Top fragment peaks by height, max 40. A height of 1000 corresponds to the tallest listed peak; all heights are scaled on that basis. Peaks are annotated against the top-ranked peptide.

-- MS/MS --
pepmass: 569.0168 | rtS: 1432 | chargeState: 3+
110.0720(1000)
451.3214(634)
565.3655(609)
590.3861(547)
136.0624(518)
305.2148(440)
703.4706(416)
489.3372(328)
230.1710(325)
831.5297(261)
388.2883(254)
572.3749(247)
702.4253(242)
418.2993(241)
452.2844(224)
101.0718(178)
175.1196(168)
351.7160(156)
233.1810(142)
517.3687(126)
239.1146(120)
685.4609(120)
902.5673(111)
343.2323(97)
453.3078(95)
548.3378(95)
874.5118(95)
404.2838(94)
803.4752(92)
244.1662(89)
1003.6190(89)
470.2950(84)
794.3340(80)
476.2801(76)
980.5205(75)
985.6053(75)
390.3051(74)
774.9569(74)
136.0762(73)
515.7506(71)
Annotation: y1 (451.3214), y2 (565.3655), y3 (702.4253), y3++ (351.7160), y4 (803.4752), y5 (874.5118), b1 (418.2993), b2 (489.3372), b3 (590.3861), b4 (703.4706), b5 (831.5297), b6 (902.5673), b7 (1003.6190), y2-NH3 (548.3378), b3-H2O (572.3749), b4-H2O (685.4609), b7-H2O (985.6053), a1 (390.3051), internal-TH (239.1146), immonium Q (101.0718), immonium H (110.0720), cleaved tag (305.2148)
First choice: (tmtpro)-LATLQATHNK(tmtpro)
How sure: firm
Not ruled out: n/a
Chemical formula: C63[13C]14H131N17[15N]4O21; Mass error: +6.2 ppm; Explained intensity: 70%; Bond coverage: 9 of 9; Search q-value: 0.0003; Protein match: Optineurin (Optn, Q8K3K8); Organism: Mus musculus

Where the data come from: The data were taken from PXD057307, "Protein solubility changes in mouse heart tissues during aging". The biological material was derived from Mus musculus. Sample conditions: material: heart tissue; fraction: 31. Digestion of the proteins employed trypsin. Peptides were fragmented with HCD and the spectra were recorded on Q Exactive HF.